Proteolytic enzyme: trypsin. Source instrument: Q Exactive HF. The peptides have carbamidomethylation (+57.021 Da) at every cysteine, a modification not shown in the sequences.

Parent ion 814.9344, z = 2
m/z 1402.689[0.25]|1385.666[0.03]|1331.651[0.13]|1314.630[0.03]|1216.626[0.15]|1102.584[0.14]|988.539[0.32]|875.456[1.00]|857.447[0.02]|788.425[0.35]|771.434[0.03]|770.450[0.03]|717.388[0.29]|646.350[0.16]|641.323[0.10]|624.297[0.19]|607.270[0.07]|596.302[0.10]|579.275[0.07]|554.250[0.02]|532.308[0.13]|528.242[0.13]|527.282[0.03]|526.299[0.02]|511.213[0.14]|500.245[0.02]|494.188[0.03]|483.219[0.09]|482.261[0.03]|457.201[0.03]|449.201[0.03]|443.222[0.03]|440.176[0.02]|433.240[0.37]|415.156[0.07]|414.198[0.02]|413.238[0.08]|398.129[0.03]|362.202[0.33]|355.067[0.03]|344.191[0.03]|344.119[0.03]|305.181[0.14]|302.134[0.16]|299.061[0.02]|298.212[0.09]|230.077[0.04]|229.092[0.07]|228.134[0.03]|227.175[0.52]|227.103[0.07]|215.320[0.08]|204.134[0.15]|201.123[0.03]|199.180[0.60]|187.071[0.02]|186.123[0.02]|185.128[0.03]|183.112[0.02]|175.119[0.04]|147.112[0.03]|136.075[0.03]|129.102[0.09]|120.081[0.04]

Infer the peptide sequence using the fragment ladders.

At charge 2+, a precursor m/z of 814.9344 gives a neutral mass of 1627.854 Da.

y ions read from the C-terminal end; the starting point is water plus a proton (19.018):
y1 147.112: +128.094 = K
y2 204.134: +57.022 = G
y3 305.181: +101.047 = T
y4 362.202: +57.021 = G
y5 433.240: +71.038 = A
y6 532.308: +99.068 = V
y7 646.350: +114.042 = N
y8 717.388: +71.038 = A
y9 788.425: +71.037 = A
y10 875.456: +87.031 = S
y11 988.539: +113.083 = L/I
y12 1102.584: +114.045 = N
y13 1216.626: +114.042 = N
y14 1331.651: +115.025 = D
y15 1402.689: +71.038 = A
The gap from the last y ion to the whole peptide (MH+) is 226.17, which corresponds to tentatively L/I + L/I

b ladder from the N-terminus, baseline proton = 1.007:
b2 227.175: +226.168 = tentatively L/I + L/I
b3 298.212: +71.037 = A
b4 413.238: +115.026 = D
b5 527.282: +114.044 = N
b6 641.323: +114.041 = N

Reading, N- to C-terminus: [gap 226.168]ADNNLSAANVAGTGK (unresolved stretches are given as masses). L stands for leucine or isoleucine, which have the same mass.

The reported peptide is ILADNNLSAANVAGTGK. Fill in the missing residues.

226.168 Da is IL, whose residues add up to 226.168.
The whole peptide comes to 1627.853 Da, against 1627.854 measured.

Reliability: 99%
Ions assigned: y1-H2O 129.102, y1 147.112, internal LS-H2O 183.112, internal LA 185.128, y2-H2O 186.123, internal AD 187.071, a2 199.180, internal LS 201.123, y2 204.134, b2 227.175, internal NL 228.134, internal NN 229.092, internal DN 230.077, b3 298.212, y3 305.181, internal DNN 344.119, y4-H2O 344.191, y4 362.202, b4 413.238, internal LADN 414.198, internal ADNN 415.156, y5 433.240, internal DNNL 457.201, b5 527.282, y6 532.308, b6-NH3 624.297, b6 641.323, y7 646.350, y8 717.388, y9 788.425, y10-H2O 857.447, y10 875.456, y11 988.539, y12 1102.584, y13 1216.626, y14-NH3 1314.630, y14 1331.651, y15-NH3 1385.666, y15 1402.689